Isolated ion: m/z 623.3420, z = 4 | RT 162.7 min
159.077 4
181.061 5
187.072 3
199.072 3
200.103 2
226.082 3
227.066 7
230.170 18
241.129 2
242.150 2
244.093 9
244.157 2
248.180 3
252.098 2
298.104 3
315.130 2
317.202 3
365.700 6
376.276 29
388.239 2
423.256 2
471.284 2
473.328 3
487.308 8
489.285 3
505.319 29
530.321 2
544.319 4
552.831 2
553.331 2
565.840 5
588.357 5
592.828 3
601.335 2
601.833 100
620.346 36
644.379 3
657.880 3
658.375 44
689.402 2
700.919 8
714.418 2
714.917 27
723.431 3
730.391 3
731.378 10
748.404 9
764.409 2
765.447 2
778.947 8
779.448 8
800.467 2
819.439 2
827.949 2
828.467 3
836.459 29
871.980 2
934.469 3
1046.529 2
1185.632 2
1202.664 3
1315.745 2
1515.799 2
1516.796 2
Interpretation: [TMT6plex]-SATVTRLEDLLQDAQDEK[TMT6plex]
Confidence: near certain, 99%
Next best: none
Mods: a TMT 6/10/11-plex tag on the N-terminus and a TMT 6/10/11-plex tag on K18
Molecular formula: C100[13C]8H182N26[15N]2O38
Theoretical neutral mass: 2489.3379 Da
Mass error: +0.4 ppm
Explained intensity: 84%
Cleavages seen: 16 of 17
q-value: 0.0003
Species: Homo sapiens
Measured neutral mass: 2489.339 Da
Order taken from the database: L7-E8
Fragment annotation: 159.077 [internal DA-CO], 187.072 [internal DA], 200.103 [internal AQ], 230.170 [cleaved tag], 242.150 [internal LQ], 244.093 [internal QD], 244.157 [y(2)-H2O 2+], 315.130 [internal QDA], 317.202 [b(1)], 365.700 [y(4)-H2O 2+], 376.276 [y(1)], 388.239 [b(2)], 423.256 [b(6) 2+], 487.308 [y(2)-H2O], 489.285 [b(3)], 505.319 [y(2)], 544.319 [b(8) 2+], 588.357 [b(4)], 592.828 [b(9)-H2O 2+], 601.833 [b(9) 2+], 620.346 [y(3)], 658.375 [b(10) 2+], 689.402 [b(5)], 714.917 [b(11) 2+], 730.391 [y(4)-H2O], 731.378 [y(4)-NH3], 748.404 [y(4)], 778.947 [b(12) 2+], 779.448 [b(12) 2+ M+1], 819.439 [y(5)], 827.949 [b(13)-NH3 2+], 836.459 [b(13) 2+], 871.980 [b(14) 2+], 934.469 [y(6)], 1185.632 [b(9)-NH3], 1202.664 [b(9)], 1315.745 [b(10)]

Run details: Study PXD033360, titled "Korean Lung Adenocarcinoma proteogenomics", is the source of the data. Organism of origin: Homo sapiens. Sample conditions: material: lung tissue; clinical group: never-smoker lung adenocarcinoma without EGFR or ALK alteration; extract: tryptic peptides, high-pH reversed-phase fraction, global proteome; fraction: 8. Digestion protease: trypsin. The mass spectrometer used was Q Exactive, with HCD as the fragmentation method.